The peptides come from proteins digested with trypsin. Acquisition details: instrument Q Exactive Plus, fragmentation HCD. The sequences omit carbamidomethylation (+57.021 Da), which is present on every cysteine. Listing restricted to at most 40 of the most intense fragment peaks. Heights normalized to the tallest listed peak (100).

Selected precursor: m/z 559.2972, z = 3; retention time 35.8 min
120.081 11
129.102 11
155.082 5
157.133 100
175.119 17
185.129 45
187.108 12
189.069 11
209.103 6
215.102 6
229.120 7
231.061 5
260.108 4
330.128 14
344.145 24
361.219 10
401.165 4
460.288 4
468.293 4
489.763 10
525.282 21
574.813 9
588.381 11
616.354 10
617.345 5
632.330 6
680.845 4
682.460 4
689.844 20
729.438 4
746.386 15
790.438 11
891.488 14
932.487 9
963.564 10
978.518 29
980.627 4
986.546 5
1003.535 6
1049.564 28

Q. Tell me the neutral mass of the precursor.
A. First m/z − 1.00728, then × 3: 1674.870 Da.

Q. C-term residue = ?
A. Residue: arginine (R).

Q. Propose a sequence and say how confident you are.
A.
- ALLDDVASTSDKVSVR, 90%

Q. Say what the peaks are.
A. 157.133 is a2, 175.119 is y1, 185.129 is b2, 187.108 is int. VS, 215.102 is int. DV, 229.120 is int. LD, 231.061 is int. DD, 330.128 is int. DDV, 344.145 is int. LDD, 361.219 is y3, 401.165 is int. DDVA, 460.288 is y4, 489.763 is y9++, 525.282 is y10++, 574.813 is y11++, 588.381 is y5, 632.330 is y12++, 689.844 is y13++, 746.386 is y14++, 790.438 is y7, 891.488 is y8, 978.518 is y9, 1049.564 is y10

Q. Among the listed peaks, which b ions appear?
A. b2.

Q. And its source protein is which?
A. Thioredoxin reductase (CCNA_03013, A0A0H3CAI8), residues 38 to 53.

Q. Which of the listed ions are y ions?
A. y1, y3, y4, y5, y7, y8, y9, y10, y11, y12, y13 and y14.

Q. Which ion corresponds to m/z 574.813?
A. The signal at m/z 574.813 is annotated y11++: the last 11 residues (VASTSDKVSVR), charge 2+.